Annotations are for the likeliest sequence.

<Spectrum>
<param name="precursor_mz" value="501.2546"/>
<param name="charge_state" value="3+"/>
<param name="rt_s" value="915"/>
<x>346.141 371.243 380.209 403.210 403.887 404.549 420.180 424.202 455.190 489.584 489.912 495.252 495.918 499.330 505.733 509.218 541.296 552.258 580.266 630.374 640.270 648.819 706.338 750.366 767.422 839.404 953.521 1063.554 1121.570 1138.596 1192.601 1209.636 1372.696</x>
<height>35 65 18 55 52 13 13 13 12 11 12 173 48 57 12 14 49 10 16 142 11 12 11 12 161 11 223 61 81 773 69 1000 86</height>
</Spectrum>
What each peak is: y10 = 1209.64, y9 = 1138.60, y7 = 953.52, precursor-H2O^3 = 495.25, y6 = 767.42, y5 = 630.37, y11 = 1372.70, y9-NH3 = 1121.57, y10-NH3 = 1192.60, y3 = 371.24, y4 = 499.33, y8^2 = 541.30, b3-H2O = 346.14, int. WHM = 455.19
Peptide candidates:
  EYAGQWHMKPVR [high]
Monoisotopic mass: 1500.7296 Da | Mass error: +8.2 ppm | Explained intensity: 88% | Order taken from the database: P10-R12

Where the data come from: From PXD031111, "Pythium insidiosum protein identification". The material is from Pythium sp. PV So7. Sample details: strain: Pi-S; material: cell-free culture filtrate; medium: Sabouraud dextrose broth; time: 7 days; treatment: 37 °C (body temperature). Enzymatic digestion was performed using trypsin. These spectra were measured on Bruker Daltonics micrOTOF series.